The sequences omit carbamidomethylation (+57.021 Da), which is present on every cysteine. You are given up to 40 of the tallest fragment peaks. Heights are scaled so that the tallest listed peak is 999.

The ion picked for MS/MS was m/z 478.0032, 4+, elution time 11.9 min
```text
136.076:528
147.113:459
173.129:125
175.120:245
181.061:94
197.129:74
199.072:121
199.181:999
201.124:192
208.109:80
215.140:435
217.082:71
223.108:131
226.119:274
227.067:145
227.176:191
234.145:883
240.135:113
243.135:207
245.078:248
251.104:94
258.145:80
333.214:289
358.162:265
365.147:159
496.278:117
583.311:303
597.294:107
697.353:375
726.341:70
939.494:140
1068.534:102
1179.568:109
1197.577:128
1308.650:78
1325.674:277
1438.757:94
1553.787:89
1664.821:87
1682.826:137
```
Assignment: IIEDIKEENKNSYVSK, 0.99
Modified residues: none | Error: -0.2 ppm | Intensity explained: 84% | Bonds covered: 13 of 15 | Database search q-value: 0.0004 | Order not fixed by the main ion series: N9-K10
Marked peaks: immonium Y (136.076), y1 (147.113), a2 (199.181), IE-CO internal (215.140), ED-CO internal (217.082), SY-CO internal (223.108), ED-H2O internal (227.067), b2 (227.176), y2 (234.145), KE-H2O internal (240.135), IE internal (243.135), ED internal (245.078), SY internal (251.104), KE internal (258.145), y3 (333.214), IED internal (358.162), NSY internal (365.147), y4 (496.278), y5 (583.311), y6 (697.353), y8 (939.494), y9 (1068.534), y10-H2O (1179.568), y10 (1197.577), y11-NH3 (1308.650), y11 (1325.674), y12 (1438.757), y13 (1553.787), y14-H2O (1664.821), y14 (1682.826)

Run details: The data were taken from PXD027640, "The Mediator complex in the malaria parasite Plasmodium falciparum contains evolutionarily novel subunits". Sampled organism(s): Plasmodium falciparum 3D7. Peptides were produced with trypsin as the protease. MS/MS acquired on Q Exactive.